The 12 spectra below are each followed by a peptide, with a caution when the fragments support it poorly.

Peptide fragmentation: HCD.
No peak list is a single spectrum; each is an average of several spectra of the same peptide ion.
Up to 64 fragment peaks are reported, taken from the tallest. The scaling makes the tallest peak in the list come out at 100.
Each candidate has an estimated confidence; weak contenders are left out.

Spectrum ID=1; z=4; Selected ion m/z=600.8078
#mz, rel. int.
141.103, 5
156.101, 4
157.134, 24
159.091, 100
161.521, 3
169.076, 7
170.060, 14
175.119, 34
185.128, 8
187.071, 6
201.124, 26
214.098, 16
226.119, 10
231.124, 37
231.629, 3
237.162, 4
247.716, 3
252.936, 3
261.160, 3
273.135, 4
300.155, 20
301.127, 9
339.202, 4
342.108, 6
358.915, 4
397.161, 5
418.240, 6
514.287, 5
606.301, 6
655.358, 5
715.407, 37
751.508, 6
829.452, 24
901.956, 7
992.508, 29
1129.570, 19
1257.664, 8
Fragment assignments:
* 175.119 = y1 +R
* 418.240 = y3 +KD
* 715.407 = y6 +PSL
* 829.452 = y7 +N
* 992.508 = y8 +Y
* 1129.570 = y9 +H
* 1257.664 = y10 +K
* 185.128 = b2 +LA
* 300.155 = b3 +D
* 157.134 = a2
* 187.071 = int AD
* 201.124 = int SL
* 273.135 = int HY-CO
* 301.127 = int HY
* 159.091 = imm. W
Best candidate: LADIWWDDKKHYNPSLKDR
Confidence: 99%
Competing matches: none close
Modified residues: none | Residues whose order the peaks leave open: L1-A2, I4-K9, P14-L16, K17-D18

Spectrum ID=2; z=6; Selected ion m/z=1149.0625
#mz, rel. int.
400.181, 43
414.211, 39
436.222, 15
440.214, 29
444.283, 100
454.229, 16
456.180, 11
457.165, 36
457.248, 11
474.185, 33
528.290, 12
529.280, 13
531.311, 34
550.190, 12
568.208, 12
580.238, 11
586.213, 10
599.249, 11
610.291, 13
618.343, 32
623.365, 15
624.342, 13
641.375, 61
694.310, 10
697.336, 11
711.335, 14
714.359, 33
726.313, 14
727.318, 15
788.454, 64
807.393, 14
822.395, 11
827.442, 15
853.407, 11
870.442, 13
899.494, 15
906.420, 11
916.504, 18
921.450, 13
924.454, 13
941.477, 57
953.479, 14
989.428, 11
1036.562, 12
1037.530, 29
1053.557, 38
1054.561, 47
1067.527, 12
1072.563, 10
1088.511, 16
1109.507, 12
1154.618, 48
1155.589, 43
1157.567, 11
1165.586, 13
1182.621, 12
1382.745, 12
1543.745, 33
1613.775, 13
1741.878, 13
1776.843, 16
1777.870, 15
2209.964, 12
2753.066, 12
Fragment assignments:
* 444.283 = y4
* 531.311 = y5 +S
* 618.343 = y6 +S
* 788.454 = y8 +GL
* 916.504 = y9 +Q
* 1053.557 = y10 +H
* 1154.618 = y11 +T
* 1613.775 = y15
* 807.393 = y15++
* 1776.843 = y16 +Y
* 714.359 = y19+++ +HKV
* 414.211 = b3 +VQW
* 641.375 = b5 +KV
* 870.442 = b7 +DN
* 941.477 = b8 +A
* 1054.561 = b9 +L
* 1182.621 = b10 +Q
* 623.365 = b5-H2O
* 624.342 = b5-NH3
* 853.407 = b7-NH3
* 924.454 = b8-NH3
* 1036.562 = b9-H2O
* 1037.530 = b9-NH3
* 1165.586 = b10-NH3
* 400.181 = int VDNA
* 436.222 = int HQGL
* 474.185 = int TEQD
* 528.290 = int HKVY
* 529.280 = int WKVD
* 1777.870 = y16 isotope
Best candidate: VQWKVDNALQSGNSQESVTEQDSKDSTYSLSSTLTLSKADYEKHKVYAC(cam)EVTHQGLSSPVTK
Confidence: 90%
Competing matches: none close
Modified residues: carbamidomethylation on C49 | Residues whose order the peaks leave open: V1-W3, K4-V5, D6-N7, S11-K43, H44-V46, A48-V51, G55-L56, P59-K62

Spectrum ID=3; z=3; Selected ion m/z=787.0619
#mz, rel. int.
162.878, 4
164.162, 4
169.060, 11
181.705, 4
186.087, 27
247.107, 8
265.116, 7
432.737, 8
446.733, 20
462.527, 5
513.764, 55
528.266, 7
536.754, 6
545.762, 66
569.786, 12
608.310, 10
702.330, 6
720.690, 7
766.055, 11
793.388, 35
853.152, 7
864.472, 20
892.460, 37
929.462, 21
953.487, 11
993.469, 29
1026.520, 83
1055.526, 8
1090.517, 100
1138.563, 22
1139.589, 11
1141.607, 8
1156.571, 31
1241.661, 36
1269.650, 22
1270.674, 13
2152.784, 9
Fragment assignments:
* 993.469 = y8
* 1090.517 = y9 +P
* 545.762 = y9++
* 186.087 = b2 +GQ
* 793.388 = b7
* 892.460 = b8 +V
* 446.733 = b8++
* 1055.526 = b9 +Y
* 528.266 = b9++
* 1156.571 = b10 +T
* 1269.650 = b11 +L
* 536.754 = y9-H2O++
* 169.060 = b2-NH3
* 1138.563 = b10-H2O
* 569.786 = b10-H2O++
* 864.472 = a8
* 1241.661 = a11
* 247.107 = int YT-H2O
* 265.116 = int YT
* 608.310 = int PREPQ
* 1270.674 = b11 isotope
Best candidate: GQPREPQVYTLPPSREEMTK(ox)
Confidence: 90%
Competing matches: none close
Modified residues: oxidation on K20 | Residues whose order the peaks leave open: G1-Q2, P3-Q7, P13-K20

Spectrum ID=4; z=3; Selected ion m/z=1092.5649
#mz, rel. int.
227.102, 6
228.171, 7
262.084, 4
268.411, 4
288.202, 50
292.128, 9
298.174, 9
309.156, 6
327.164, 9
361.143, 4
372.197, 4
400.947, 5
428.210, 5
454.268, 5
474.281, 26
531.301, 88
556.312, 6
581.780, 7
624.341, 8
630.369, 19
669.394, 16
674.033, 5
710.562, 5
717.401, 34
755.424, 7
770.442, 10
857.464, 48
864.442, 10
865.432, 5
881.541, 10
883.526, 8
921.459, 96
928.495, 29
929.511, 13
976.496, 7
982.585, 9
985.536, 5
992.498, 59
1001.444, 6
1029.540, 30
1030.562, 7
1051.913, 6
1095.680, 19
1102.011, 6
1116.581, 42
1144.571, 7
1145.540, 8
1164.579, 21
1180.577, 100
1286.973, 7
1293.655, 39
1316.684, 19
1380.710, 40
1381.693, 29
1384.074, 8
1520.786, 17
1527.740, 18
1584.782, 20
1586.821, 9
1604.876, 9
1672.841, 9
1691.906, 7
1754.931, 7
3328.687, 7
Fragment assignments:
* 288.202 = y2 +IR
* 474.281 = y3 +W
* 531.301 = y4 +G
* 630.369 = y5 +V
* 717.401 = y6 +S
* 864.442 = y7 +M(ox)
* 921.459 = y8 +G
* 992.498 = y9 +A
* 1180.577 = y11 +ST
* 1293.655 = y12 +L
* 1380.710 = y13 +S
* 1527.740 = y14 +F
* 1584.782 = y15 +G
* 881.541 = b8
* 982.585 = b9 +T
* 1095.680 = b10 +L
* 1604.876 = b14
* 1691.906 = b15 +S
* 857.464 = y8-CH4SO
* 928.495 = y9-CH4SO
* 1029.540 = y10-CH4SO
* 1116.581 = y11-CH4SO
* 581.780 = y11-H2O++
* 1316.684 = y13-CH4SO
* 1520.786 = y15-CH4SO
* 228.171 = int VK
* 262.084 = int TC(cam)
* 292.128 = int FSG
* 309.156 = int PTQ-H2O
* 327.164 = int PTQ
* 428.210 = int PTQT
* 865.432 = y7 isotope
* 929.511 = y9-CH4SO isotope
* 1381.693 = y13 isotope
Best candidate: LVKPTQTLTLTC(cam)TFSGFSLSTAGM(ox)SVGWIR
Confidence: 99%
Competing matches: none close
Modified residues: carbamidomethylation on C12 and oxidation on M24 | Residues whose order the peaks leave open: L1-L8, T11-F14, S20-T21, I29-R30

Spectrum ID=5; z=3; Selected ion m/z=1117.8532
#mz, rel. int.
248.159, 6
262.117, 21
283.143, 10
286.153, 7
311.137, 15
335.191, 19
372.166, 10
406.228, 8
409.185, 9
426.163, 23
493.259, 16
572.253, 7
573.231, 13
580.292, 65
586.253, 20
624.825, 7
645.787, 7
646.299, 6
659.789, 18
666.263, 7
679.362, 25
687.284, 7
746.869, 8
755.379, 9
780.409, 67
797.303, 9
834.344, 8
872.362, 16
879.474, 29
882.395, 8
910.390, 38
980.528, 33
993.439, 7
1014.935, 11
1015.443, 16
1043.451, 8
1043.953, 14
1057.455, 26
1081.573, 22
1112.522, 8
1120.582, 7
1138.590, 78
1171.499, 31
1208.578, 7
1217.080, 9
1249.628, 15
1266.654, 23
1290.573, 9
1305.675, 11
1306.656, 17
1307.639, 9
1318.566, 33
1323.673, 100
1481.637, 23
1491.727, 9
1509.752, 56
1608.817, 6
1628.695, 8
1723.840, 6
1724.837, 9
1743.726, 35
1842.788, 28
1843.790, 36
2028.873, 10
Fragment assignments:
* 248.159 = y2 +TK
* 335.191 = y3 +S
* 406.228 = y4 +A
* 493.259 = y5 +S
* 580.292 = y6 +S
* 679.362 = y7 +V
* 780.409 = y8 +T
* 879.474 = y9 +V
* 980.528 = y10 +T
* 1081.573 = y11 +T
* 1138.590 = y12 +G
* 1266.654 = y13 +Q
* 1323.673 = y14 +G
* 1509.752 = y15 +W
* 755.379 = y15++
* 1608.817 = y16 +V
* 1723.840 = y17 +D
* 666.263 = b5
* 797.303 = b6 +M
* 910.390 = b7 +I
* 1057.455 = b8 +F
* 1171.499 = b9 +N
* 586.253 = b9++
* 1318.566 = b10 +F
* 659.789 = b10++
* 1481.637 = b11 +Y
* 1628.695 = b12 +F
* 1743.726 = b13 +D
* 872.362 = b13++
* 1842.788 = b14 +V
* 2028.873 = b15 +W
* 1014.935 = b15++
* 1043.451 = b16++ +G
* 1120.582 = y12-H2O
* 1249.628 = y13-NH3
* 624.825 = y13-H2O++
* 1306.656 = y14-NH3
* 1491.727 = y15-H2O
* 746.869 = y15-NH3++
* 882.395 = a7
* 1290.573 = a10
* 262.117 = int FN
* 283.143 = int FY-CO
* 286.153 = int VW
* 311.137 = int FY
* 372.166 = int WGQ
* 409.185 = int FNF
* 426.163 = int YFD
* 572.253 = int FNFY
* 573.231 = int FYFD
* 1015.443 = b15++ isotope
* 1043.953 = b16++ isotope
* 1307.639 = y14-NH3 isotope
* 1724.837 = y17 isotope
* 1843.790 = b14 isotope
Best candidate: YC(cam)ARDMIFNFYFDVWGQGTTVTVSSASTK
Confidence: 99%
Competing matches: none close
Modified residues: carbamidomethylation on C2 | Residues whose order the peaks leave open: Y1-D5, T28-K29

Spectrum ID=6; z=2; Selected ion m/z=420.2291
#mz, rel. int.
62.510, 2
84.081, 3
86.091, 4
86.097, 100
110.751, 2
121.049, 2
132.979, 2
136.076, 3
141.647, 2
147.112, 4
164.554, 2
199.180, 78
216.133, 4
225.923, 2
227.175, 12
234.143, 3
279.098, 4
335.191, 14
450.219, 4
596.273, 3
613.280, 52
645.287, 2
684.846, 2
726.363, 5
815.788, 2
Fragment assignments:
* 147.112 = y1 +K
* 234.143 = y2 +S
* 335.191 = y3 +T
* 450.219 = y4 +D
* 613.280 = y5 +Y
* 726.363 = y6 +I
* 227.175 = b2 +LI
* 216.133 = y2-H2O
* 199.180 = a2
* 279.098 = int YD
* 84.081 = imm. K-NH3
* 86.097 = imm. L/I
* 136.076 = imm. Y
Best candidate: LIYDTSK
Confidence: 99%
Competing matches: none close
Modified residues: none | Residues whose order the peaks leave open: none

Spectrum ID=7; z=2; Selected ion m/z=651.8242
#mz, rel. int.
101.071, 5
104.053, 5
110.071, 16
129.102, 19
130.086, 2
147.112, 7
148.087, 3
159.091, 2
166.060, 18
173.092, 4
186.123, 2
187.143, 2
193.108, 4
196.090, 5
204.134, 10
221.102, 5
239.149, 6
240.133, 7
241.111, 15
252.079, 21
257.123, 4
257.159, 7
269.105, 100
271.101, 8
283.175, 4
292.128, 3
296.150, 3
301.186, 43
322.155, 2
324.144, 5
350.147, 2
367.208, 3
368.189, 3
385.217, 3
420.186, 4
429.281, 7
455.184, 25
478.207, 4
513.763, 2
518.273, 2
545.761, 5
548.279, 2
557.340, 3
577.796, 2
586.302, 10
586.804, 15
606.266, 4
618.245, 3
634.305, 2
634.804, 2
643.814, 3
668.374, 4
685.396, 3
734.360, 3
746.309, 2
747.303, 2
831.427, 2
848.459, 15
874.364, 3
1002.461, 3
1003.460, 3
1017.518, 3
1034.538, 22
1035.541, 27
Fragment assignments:
* 147.112 = y1 +K
* 204.134 = y2 +G
* 301.186 = y3 +P
* 429.281 = y4 +K
* 557.340 = y5 +Q
* 685.396 = y6 +Q
* 848.459 = y7 +Y
* 1034.538 = y8 +W
* 586.302 = y9++ +H
* 269.105 = b2 +MH
* 455.184 = b3 +W
* 618.245 = b4 +Y
* 746.309 = b5 +Q
* 874.364 = b6 +Q
* 1002.461 = b7 +K
* 129.102 = y1-H2O
* 130.086 = y1-NH3
* 186.123 = y2-H2O
* 283.175 = y3-H2O
* 668.374 = y6-NH3
* 831.427 = y7-NH3
* 1017.518 = y8-NH3
* 241.111 = a2
* 257.123 = int QQ
* 257.159 = int QK
* 292.128 = int YQ
* 296.150 = int HW-CO
* 322.155 = int WY-CO
* 324.144 = int HW
* 350.147 = int WY
* 385.217 = int QQK
* 420.186 = int YQQ
* 478.207 = int WYQ
* 548.279 = int YQQK
* 606.266 = int WYQQ
* 101.071 = imm. Q
* 104.053 = imm. M
* 110.071 = imm. H
* 159.091 = imm. W
* 586.804 = y9++ isotope
* 747.303 = b5 isotope
* 1003.460 = b7 isotope
* 1035.541 = y8 isotope
Best candidate: MHWYQQKPGK
Confidence: 99%
Competing matches: none close
Modified residues: none | Residues whose order the peaks leave open: none

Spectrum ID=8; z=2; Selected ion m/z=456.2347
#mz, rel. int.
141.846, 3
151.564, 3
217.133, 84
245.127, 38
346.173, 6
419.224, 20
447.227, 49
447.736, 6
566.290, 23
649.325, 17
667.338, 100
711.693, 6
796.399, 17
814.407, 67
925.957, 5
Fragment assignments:
* 419.224 = y5
* 566.290 = y6 +F
* 667.338 = y7 +T
* 814.407 = y8 +F
* 245.127 = b2 +PF
* 346.173 = b3 +T
* 649.325 = y7-H2O
* 796.399 = y8-H2O
* 217.133 = a2
* 447.227 = precursor-H2O++
* 447.736 = precursor-H2O++ isotope
Best candidate: PFTFGGGTK
Confidence: 99%
Competing matches: none close
Modified residues: none | Residues whose order the peaks leave open: G5-K9

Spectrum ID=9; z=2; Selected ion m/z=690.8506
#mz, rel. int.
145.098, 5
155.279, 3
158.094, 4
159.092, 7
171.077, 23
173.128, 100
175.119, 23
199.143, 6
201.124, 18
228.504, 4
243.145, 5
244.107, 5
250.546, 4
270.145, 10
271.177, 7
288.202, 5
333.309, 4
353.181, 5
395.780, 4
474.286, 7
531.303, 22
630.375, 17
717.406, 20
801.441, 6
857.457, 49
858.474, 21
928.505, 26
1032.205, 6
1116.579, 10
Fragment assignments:
* 175.119 = y1 +R
* 288.202 = y2 +I
* 474.286 = y3 +W
* 531.303 = y4 +G
* 630.375 = y5 +V
* 717.406 = y6 +S
* 201.124 = b2 +SL
* 158.094 = y1-NH3
* 271.177 = y2-NH3
* 857.457 = y8-CH4SO
* 928.505 = y9-CH4SO
* 1116.579 = y11-CH4SO
* 270.145 = b3-H2O
* 173.128 = a2
* 244.107 = int GW
* 159.092 = imm. W
* 858.474 = y8-CH4SO isotope
Best candidate: SLSTAGM(ox)SVGWIR
Confidence: 99%
Competing matches: none close
Modified residues: oxidation on M7 | Residues whose order the peaks leave open: S1-L2, S3-M7

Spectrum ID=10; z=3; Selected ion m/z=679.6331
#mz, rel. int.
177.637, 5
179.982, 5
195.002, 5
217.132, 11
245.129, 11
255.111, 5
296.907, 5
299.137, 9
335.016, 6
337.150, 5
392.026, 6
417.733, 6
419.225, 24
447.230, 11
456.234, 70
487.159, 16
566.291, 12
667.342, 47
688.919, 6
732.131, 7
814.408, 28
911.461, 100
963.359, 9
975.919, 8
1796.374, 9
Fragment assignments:
* 419.225 = y5
* 566.291 = y6 +F
* 667.342 = y7 +T
* 814.408 = y8 +F
* 911.461 = y9 +P
* 456.234 = y9++
* 487.159 = b3 +YYC(cam)
* 963.359 = b8
* 447.230 = y9-H2O++
* 299.137 = a2
* 217.132 = int PF-CO
* 245.129 = int PF
Best candidate: YYC(cam)FQGSGYPFTFGGGTK
Confidence: 90%
Competing matches: none close
Modified residues: carbamidomethylation on C3 | Residues whose order the peaks leave open: Y1-C3, F4-G8, G14-K18

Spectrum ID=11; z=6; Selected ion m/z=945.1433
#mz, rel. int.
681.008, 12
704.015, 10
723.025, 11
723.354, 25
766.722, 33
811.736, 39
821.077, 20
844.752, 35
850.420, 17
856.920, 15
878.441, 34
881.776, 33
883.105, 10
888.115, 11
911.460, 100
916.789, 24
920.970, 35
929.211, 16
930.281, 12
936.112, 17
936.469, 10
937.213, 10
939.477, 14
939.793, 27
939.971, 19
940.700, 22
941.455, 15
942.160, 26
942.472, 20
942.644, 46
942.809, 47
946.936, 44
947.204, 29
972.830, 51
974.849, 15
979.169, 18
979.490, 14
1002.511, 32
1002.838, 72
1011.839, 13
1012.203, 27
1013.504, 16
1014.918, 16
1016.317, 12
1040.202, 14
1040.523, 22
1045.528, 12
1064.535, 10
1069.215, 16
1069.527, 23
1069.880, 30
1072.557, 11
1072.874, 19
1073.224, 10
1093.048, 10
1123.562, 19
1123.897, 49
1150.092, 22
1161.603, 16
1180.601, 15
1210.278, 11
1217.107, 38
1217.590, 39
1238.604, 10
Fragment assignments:
* 1217.107 = y22++
* 811.736 = y22+++
* 844.752 = y23+++ +V
* 878.441 = y24+++ +T
* 911.460 = y25+++ +V
* 1002.511 = y28+++ +SSV
* 1040.202 = y29+++ +L
* 1069.215 = y30+++ +S
* 1123.562 = y31+++ +Y
* 723.354 = b14++
* 856.920 = b17++ +PAV
* 1064.535 = b21++
* 1093.048 = b22++ +G
* 1072.557 = y19-H2O++
* 942.160 = precursor-H2O^6
* 1002.838 = y28+++ isotope
* 1040.523 = y29+++ isotope
* 1123.897 = y31+++ isotope
* 1217.590 = y22++ isotope
Best candidate: SWNSGALTSGVHTFPAVLQSSGLYSLSSVVTVPSSSLGTQTYIC(cam)NVNHKPSNTK
Confidence: 60%
Competing matches: something unlisted (40%)

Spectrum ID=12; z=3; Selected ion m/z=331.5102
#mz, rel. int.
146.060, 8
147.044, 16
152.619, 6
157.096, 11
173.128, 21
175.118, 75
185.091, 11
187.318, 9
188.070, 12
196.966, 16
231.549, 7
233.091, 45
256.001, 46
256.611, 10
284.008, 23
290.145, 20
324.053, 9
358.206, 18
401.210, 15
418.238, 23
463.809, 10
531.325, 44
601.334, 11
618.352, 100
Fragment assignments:
* 175.118 = y1 +R
* 290.145 = y2 +D
* 418.238 = y3 +K
* 531.325 = y4 +L
* 618.352 = y5 +S
* 358.206 = y6++ +P
* 401.210 = y3-NH3
* 601.334 = y5-NH3
* 157.096 = int PS-CO
* 185.091 = int PS
Best candidate: YNPSLKDR
Confidence: 99%
Competing matches: none close
Modified residues: none | Residues whose order the peaks leave open: Y1-N2